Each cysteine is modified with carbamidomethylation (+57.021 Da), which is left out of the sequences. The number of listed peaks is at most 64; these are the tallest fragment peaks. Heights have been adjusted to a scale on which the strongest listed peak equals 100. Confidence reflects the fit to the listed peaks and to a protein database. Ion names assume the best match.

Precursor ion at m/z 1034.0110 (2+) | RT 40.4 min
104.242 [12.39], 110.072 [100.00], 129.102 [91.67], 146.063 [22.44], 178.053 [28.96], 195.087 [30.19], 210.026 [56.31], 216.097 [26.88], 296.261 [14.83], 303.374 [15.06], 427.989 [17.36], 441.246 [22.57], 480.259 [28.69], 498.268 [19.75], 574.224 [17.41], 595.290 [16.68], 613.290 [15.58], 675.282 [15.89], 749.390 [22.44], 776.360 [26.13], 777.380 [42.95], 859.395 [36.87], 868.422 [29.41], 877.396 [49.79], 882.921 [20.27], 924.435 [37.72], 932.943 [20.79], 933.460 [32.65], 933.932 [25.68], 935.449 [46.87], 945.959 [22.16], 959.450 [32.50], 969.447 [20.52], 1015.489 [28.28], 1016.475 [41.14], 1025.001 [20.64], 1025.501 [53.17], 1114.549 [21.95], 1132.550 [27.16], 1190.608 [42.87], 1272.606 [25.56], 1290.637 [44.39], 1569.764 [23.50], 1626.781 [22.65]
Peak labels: 441.246: y(4)+; 498.268: y(5)+ +G; 613.290: y(6)+ +D; 776.360: y(7)+ +Y; 877.396: y(8)+ +T; 1132.550: y(11)+ +VGV; 1290.637: y(13)+ +SA; 777.380: b(7)+; 935.449: b(9)+ +SA; 1190.608: b(12)+ +VGV; 1569.764: b(15)+ +TYD; 1626.781: b(16)+ +G; 932.943: b(18)++ +HT; 480.259: y(5)-H2O+; 595.290: y(6)-H2O+; 859.395: y(8)-H2O+; 1015.489: y(10)-H2O+; 1114.549: y(11)-H2O+; 1272.606: y(13)-H2O+; 924.435: b(18)-NH3++; 959.450: b(19)-H2O++; 749.390: a(7)+; 1025.001: p-H2O++; 1025.501: p-NH3++; 195.087: internal GH; 216.097: internal SQ; 110.072: imm. H
Peptide call: KYSQGNVSAVGVTYDGHTAL
Chance of being right: 90%
Modifications: none | Formula: C90H139N25O31 | Calculated monoisotopic mass: 2066.0069 Da | Backbone bonds with an ion: 8 of 19 | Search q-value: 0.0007 | Observed mass: 2066.007 Da | Residues the ladder does not order: K1-V7, S8-A9, V10-V12, H17-T18, A19-L20

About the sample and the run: Cleaved with trypsin. Fragment spectra were generated by HCD and measured on Q Exactive.